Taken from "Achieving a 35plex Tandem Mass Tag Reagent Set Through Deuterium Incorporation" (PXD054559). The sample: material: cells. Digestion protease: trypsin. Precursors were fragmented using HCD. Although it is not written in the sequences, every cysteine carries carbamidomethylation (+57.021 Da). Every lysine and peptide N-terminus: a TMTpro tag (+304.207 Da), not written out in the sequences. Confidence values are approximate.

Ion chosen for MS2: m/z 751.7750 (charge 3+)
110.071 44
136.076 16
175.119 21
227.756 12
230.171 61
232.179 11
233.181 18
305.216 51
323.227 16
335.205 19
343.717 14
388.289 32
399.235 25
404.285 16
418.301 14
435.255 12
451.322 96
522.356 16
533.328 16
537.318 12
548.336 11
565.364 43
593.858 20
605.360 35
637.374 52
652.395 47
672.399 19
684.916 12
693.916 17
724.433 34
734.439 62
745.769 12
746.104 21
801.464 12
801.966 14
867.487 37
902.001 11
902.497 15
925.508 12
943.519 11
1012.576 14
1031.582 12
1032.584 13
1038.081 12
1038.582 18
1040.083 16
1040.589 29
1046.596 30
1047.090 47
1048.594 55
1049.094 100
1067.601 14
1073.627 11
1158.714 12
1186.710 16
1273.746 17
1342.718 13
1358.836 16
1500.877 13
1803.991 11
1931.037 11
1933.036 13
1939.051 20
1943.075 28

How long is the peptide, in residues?
Residues: 15.

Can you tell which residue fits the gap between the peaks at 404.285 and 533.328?
Gap 129.043: glutamate (E), residue mass 129.043.

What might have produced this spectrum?
VERPSSLLSLNTSNK
Estimated confidence: almost certain

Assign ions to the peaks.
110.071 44 n/a
136.076 16 n/a
175.119 21 n/a
227.756 12 n/a
230.171 61 n/a
232.179 11 n/a
233.181 18 n/a
305.216 51 intact tag
323.227 16 n/a
335.205 19 n/a
343.717 14 n/a
388.289 32 n/a
399.235 25 n/a
404.285 16 b1
418.301 14 n/a
435.255 12 n/a
451.322 96 y1
522.356 16 n/a
533.328 16 b2
537.318 12 b7(2+)
548.336 11 y2-NH3
565.364 43 y2
593.858 20 b8(2+)
605.360 35 n/a
637.374 52 b9(2+)
652.395 47 y3
672.399 19 b3-NH3
684.916 12 b10-H2O(2+)
693.916 17 b10(2+)
724.433 34 n/a
734.439 62 n/a
745.769 12 parent-H2O(3+)
746.104 21 parent-NH3(3+)
801.464 12 b12(2+)
801.966 14 b12(2+) isotope
867.487 37 y5
902.001 11 b14(2+)
902.497 15 b14(2+) isotope
925.508 12 y14(2+)
943.519 11 b6-NH3
1012.576 14 n/a
1031.582 12 n/a
1032.584 13 n/a
1038.081 12 n/a
1038.582 18 n/a
1040.083 16 n/a
1040.589 29 n/a
1046.596 30 n/a
1047.090 47 n/a
1048.594 55 n/a
1049.094 100 n/a
1067.601 14 y7
1073.627 11 b7
1158.714 12 a8
1186.710 16 b8
1273.746 17 b9
1342.718 13 n/a
1358.836 16 n/a
1500.877 13 b11
1803.991 11 n/a
1931.037 11 n/a
1933.036 13 n/a
1939.051 20 n/a
1943.075 28 n/a

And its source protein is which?
Unconventional myosin-IXa (MYO9A, B2RTY4), residues 1554 to 1568.